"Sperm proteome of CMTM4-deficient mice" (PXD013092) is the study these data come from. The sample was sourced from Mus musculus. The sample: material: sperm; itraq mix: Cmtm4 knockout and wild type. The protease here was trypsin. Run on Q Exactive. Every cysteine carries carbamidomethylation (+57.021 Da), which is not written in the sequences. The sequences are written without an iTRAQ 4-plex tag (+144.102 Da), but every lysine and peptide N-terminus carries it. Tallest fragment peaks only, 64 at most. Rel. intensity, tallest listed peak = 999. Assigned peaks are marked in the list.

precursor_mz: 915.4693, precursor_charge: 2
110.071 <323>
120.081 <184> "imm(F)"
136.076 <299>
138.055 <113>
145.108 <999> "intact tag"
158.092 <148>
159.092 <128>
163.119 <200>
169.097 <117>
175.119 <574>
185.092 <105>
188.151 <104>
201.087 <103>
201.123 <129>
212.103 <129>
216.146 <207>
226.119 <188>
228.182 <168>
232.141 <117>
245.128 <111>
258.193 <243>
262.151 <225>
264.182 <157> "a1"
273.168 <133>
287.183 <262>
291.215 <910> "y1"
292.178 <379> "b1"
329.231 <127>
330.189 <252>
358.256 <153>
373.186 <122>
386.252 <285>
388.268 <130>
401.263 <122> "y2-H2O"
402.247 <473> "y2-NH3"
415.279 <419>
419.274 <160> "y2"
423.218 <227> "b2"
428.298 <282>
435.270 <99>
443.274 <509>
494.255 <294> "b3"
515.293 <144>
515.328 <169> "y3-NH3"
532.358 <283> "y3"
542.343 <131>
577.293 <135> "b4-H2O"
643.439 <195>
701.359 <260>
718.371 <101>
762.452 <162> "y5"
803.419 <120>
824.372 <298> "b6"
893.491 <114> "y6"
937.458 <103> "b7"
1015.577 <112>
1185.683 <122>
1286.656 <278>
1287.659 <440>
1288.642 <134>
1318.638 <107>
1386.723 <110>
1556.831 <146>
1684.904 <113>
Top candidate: FMATNDLMTELQK (very high)
Mods: only the fixed ones
Calculated monoisotopic mass: 1828.9307 Da
Backbone bonds with an ion: 9 of 12
Species: Mus musculus
Observed mass: 1828.924 Da